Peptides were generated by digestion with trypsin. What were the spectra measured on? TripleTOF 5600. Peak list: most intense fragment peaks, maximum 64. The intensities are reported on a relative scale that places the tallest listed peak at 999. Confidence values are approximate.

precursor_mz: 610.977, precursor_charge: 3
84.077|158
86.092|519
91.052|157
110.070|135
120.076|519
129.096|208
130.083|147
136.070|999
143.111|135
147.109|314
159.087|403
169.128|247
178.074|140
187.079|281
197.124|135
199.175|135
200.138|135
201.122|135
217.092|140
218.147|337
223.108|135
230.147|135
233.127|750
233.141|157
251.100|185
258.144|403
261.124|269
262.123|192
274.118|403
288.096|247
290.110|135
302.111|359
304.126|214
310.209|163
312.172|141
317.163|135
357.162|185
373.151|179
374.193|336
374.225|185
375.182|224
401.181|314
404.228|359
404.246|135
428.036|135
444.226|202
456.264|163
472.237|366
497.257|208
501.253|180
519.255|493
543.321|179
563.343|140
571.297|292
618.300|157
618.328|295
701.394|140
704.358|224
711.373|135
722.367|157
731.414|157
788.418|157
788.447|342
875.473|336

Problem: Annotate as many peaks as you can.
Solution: 218.147 (y2 +AK), 404.228 (y3 +W), 519.255 (y4 +D), 618.328 (y5 +V), 731.414 (y6 +I), 788.418 (y7 +G), 875.473 (y8 +S), 261.124 (b2 +M[+15.9949]I), 722.367 (b7), 200.138 (y2-H2O), 201.122 (y2-NH3), 501.253 (y4-H2O), 310.209 (b3-CH4SO)

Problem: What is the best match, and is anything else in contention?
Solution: M[+15.9949]IIGGFSAYSGIVDWAK
Estimated confidence: 0.99

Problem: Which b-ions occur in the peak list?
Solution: b2 and b7.

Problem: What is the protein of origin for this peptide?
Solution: Serine hydroxymethyltransferase (glyA, A6TCG5), residues 169 to 185.

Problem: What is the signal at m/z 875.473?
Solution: mz=875.473; ion=y8; description=the last 8 residues (SGIVDWAK), charge 1+